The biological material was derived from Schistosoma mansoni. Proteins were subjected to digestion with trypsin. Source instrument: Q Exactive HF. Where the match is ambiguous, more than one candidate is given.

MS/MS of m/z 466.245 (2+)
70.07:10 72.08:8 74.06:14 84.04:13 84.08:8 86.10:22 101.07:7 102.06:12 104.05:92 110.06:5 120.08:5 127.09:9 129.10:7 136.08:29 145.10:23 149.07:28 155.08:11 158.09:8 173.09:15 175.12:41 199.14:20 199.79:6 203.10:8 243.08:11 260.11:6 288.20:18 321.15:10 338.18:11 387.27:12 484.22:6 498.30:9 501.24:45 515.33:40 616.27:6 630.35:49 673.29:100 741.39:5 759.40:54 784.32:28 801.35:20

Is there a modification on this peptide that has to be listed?
None to report.

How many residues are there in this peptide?
Residue count: 8.

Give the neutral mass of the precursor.
Neutral mass = 2 × (m/z − 1.00728) = 930.475 Da.

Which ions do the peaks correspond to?
V immonium = 72.08 | T immonium = 74.06 | E-18 immonium = 84.04 | L/I immonium = 86.10 | Q immonium = 101.07 | E immonium = 102.06 | a2 = 145.10 | b2-18 = 155.08 | y1-17 = 158.09 | b2 = 173.09 | y1 = 175.12 | y2 = 288.20 | y3 = 387.27 | y4-17 = 498.30 | y4 = 515.33 | y5 = 630.35 | y6-18 = 741.39 | y6 = 759.40

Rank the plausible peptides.
ATEDQVLR
Certainty: 0.99
Close rivals: none found
Further peaks fit a co-eluting peptide: MQGDYYR (2+, m/z 466.70): b2 = 260.11 | y2 = 338.18 | y3 = 501.24 | y4 = 616.27 | y5 = 673.29 | y6 = 801.35